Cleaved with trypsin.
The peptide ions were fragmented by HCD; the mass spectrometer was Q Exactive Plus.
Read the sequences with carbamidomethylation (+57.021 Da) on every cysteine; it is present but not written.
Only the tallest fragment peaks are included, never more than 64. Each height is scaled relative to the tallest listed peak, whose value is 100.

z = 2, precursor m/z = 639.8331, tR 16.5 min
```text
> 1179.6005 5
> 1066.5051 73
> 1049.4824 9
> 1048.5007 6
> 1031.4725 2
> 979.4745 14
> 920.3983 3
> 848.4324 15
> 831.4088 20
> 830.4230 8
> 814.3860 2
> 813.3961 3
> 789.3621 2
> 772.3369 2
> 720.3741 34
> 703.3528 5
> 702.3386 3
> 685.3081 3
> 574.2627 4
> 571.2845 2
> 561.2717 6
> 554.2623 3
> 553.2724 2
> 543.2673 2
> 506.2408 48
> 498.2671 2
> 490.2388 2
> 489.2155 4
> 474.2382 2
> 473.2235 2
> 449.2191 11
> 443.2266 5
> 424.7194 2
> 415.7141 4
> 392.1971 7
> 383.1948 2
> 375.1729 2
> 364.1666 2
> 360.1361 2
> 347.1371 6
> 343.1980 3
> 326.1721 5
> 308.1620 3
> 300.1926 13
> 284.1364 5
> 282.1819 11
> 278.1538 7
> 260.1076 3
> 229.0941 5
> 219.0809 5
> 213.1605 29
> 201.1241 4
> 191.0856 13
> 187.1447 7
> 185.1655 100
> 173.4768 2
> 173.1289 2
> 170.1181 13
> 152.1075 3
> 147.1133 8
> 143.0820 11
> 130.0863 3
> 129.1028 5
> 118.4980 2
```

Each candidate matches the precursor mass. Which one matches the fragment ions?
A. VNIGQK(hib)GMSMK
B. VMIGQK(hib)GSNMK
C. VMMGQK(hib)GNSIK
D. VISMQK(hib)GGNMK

VISMQK(hib)GGNMK, candidate D.

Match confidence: 0.90
Peaks accounted for: y1 (147.1133), y2 (278.1538), y3 (392.1971), y4 (449.2191), y5 (506.2408), y6 (720.3741), y7 (848.4324), y7++ (424.7194), y8 (979.4745), y8++ (490.2388), y9 (1066.5051), y10 (1179.6005), b2 (213.1605), b3 (300.1926), y1-H2O (129.1028), y1-NH3 (130.0863), y3-NH3 (375.1729), y5-NH3 (489.2155), y6-NH3 (703.3528), y7-NH3 (831.4088), y9-H2O (1048.5007), y9-NH3 (1049.4824), b3-H2O (282.1819), a2 (185.1655), int IS-CO (173.1289), int SM-CO (191.0856), int IS (201.1241), int SM (219.0809), int GGN (229.0941), int MQ (260.1076), int QK(hib) (343.1980), int SMQ (347.1371), int GGNM (360.1361), int K(hib)GGN (443.2266), int MQK(hib) (474.2382), int SMQK(hib) (561.2717)